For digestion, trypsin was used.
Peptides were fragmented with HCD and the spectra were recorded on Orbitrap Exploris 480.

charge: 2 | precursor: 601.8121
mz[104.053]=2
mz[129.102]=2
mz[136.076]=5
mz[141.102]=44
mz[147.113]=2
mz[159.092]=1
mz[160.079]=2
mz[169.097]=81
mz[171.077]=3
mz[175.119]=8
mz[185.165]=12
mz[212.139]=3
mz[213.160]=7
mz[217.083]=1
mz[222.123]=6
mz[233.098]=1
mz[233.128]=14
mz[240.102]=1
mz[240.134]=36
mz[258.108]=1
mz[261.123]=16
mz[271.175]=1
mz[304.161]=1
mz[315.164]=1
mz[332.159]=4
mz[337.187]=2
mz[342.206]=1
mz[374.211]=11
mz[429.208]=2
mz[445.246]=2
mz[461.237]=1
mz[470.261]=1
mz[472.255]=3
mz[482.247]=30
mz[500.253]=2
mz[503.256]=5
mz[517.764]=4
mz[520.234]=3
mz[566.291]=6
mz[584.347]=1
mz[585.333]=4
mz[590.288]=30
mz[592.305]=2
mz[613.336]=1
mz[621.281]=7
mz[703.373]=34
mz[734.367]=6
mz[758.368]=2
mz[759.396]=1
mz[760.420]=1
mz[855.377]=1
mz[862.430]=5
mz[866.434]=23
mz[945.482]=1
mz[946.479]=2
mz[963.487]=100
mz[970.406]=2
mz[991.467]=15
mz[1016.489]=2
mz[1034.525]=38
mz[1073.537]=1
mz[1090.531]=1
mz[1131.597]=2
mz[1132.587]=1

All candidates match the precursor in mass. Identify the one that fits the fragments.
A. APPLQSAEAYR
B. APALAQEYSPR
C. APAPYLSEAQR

The answer is C, APAPYLSEAQR.

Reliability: very high, 99%
Peak labels: 175.119 [y1], 374.211 [y3], 503.256 [y4], 590.288 [y5], 703.373 [y6], 866.434 [y7], 963.487 [y8], 482.247 [y8++], 1034.525 [y9], 517.764 [y9++], 566.291 [y10++], 169.097 [b2], 240.134 [b3], 337.187 [b4], 500.253 [b5], 613.336 [b6], 945.482 [y8-H2O], 222.123 [b3-H2O], 141.102 [a2], 212.139 [a3], 472.255 [a5], 217.083 [internal SE], 233.128 [internal PY-CO], 261.123 [internal PY], 332.159 [internal APY], 445.246 [internal APYL], 461.237 [internal PYLS], 136.076 [Imm-Y]
Probably mixed in: LVEQLTSEER (2+, m/z 602.31): 213.160 [b2], 304.161 [y2], 470.261 [b4], 520.234 [y4], 621.281 [y5], 734.367 [y6], 862.430 [y7], 991.467 [y8], 1090.531 [y9]